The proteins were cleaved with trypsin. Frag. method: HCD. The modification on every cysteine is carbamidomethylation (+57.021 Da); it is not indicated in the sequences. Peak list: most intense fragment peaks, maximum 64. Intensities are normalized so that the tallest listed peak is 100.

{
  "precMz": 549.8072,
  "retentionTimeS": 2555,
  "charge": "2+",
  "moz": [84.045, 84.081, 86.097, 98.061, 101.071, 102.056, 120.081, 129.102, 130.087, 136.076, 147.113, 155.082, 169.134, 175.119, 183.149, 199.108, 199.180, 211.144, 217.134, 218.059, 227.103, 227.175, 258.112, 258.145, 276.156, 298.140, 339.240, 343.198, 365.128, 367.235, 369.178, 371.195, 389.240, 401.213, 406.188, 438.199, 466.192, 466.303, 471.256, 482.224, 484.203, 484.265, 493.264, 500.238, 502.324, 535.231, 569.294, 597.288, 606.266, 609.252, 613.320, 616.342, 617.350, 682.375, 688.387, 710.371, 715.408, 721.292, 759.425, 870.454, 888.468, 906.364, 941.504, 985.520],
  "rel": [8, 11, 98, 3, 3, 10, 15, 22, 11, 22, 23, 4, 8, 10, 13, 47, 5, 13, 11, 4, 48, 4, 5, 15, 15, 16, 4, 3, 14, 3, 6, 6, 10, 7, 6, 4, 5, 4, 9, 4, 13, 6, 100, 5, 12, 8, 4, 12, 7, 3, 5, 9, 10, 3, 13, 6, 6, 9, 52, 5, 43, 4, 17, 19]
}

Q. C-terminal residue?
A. Lysine (K).

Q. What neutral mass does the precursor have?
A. The expression (m/z − 1.00728) × 2 evaluates to 1097.600 Da.

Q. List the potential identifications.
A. IPEAADLLEK, 0.99

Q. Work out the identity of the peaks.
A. immonium E-H2O 84.05 | immonium K-NH3 84.08 | immonium L/I 86.10 | immonium E 102.06 | y1-H2O 129.10 | y1-NH3 130.09 | y1 147.11 | a2 183.15 | int PE-CO 199.11 | int LL-CO 199.18 | b2 211.14 | int PE 227.10 | int LL 227.18 | y2-H2O 258.15 | y2 276.16 | int PEA 298.14 | int PEAA 369.18 | int AADL 371.20 | y3 389.24 | int PEAAD 484.20 | y9(2+) 493.26 | y4 502.32 | a6 569.29 | b6 597.29 | y5 617.35 | a7 682.38 | y6 688.39 | b7 710.37 | y7 759.43 | y8-H2O 870.45 | y8 888.47 | y9 985.52

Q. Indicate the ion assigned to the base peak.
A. m/z 493.264 is labelled y9(2+), which refers to the last 9 residues (PEAADLLEK), charge 2+.

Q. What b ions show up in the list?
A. b2, b6 and b7.

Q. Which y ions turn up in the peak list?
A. y1, y2, y3, y4, y5, y6, y7, y8 and y9.